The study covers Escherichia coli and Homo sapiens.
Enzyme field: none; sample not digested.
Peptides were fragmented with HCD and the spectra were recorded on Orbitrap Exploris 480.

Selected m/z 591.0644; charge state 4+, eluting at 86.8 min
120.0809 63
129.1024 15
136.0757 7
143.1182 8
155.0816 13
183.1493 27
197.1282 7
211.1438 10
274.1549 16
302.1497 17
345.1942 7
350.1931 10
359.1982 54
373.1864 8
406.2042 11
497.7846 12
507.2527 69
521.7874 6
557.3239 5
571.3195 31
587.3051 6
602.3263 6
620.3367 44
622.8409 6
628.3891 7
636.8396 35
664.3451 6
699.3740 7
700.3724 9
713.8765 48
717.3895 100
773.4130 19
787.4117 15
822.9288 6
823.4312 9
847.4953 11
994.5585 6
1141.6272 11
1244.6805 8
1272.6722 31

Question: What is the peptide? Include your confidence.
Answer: VPFPRLHFFMPGFAPLTSRGS (prob. 0.99)

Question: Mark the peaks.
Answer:
120.0809 Imm-F
155.0816 int. PG
183.1493 int. PL-CO
197.1282 b2
211.1438 int. PL
302.1497 y3-NH3
350.1931 y7-H2O++
359.1982 y7++
373.1864 int. PGFA
406.2042 y4
497.7846 b8++
507.2527 y5
571.3195 b9++
602.3263 y6-H2O
620.3367 y6
636.8396 b10++
699.3740 y7-H2O
713.8765 b12++
717.3895 y7
787.4117 b13++
822.9288 b14++
823.4312 b14++ M+1
847.4953 b7
994.5585 b8
1141.6272 b9
1244.6805 a10
1272.6722 b10

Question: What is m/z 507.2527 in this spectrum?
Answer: For m/z 507.2527, the assignment is y5: the last 5 residues (TSRGS), charge 1+.

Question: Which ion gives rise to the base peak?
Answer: You are looking at y7 at m/z 717.3895, which corresponds to the last 7 residues (PLTSRGS), charge 1+.

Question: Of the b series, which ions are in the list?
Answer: b2, b7, b8, b9, b10, b12, b13 and b14.

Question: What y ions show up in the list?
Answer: y4, y5, y6 and y7.